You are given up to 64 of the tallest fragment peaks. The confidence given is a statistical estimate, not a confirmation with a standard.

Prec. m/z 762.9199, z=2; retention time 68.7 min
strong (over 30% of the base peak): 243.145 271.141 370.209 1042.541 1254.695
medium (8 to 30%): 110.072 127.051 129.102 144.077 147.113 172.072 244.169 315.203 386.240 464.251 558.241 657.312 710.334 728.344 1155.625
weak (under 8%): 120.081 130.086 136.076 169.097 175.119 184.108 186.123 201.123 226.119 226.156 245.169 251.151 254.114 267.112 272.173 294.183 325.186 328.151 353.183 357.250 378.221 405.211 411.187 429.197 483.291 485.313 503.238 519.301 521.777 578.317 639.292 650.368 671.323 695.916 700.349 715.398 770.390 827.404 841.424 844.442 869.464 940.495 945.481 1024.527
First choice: (cam)-NVVLPTETEVAPAK, 80%
Labelled peaks: 271.14 (b2); 243.15 (a2); 1042.54 (y10); 370.21 (b3); 1254.70 (y12); 1155.63 (y11); 144.08 (a1); 386.24 (y4); 129.10 (y1-H2O); 172.07 (b1); 315.20 (y3); 657.31 (internal PTETEV); 147.11 (y1); 558.24 (internal PTETE); 353.18 (b3-NH3); 254.11 (b2-NH3); 521.78 (y10++); 485.31 (y5); 328.15 (internal PTE); 429.20 (internal PTET); 844.44 (y8); 945.48 (y9); 483.29 (b4); 715.40 (y7); 130.09 (y1-NH3); 1024.53 (y10-H2O); 169.10 (internal AP); 578.32 (y11++); 201.12 (y2-NH3)

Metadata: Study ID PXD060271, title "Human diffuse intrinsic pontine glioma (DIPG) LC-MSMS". The material is from Homo sapiens. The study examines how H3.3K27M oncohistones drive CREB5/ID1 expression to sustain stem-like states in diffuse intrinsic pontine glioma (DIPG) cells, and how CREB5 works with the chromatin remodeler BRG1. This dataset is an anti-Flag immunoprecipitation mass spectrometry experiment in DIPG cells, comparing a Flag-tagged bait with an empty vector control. Sample details: material: cells; extract: anti-Flag immunoprecipitation. Digested with trypsin. The instrument was Q Exactive HF, and the fragmentation method was HCD.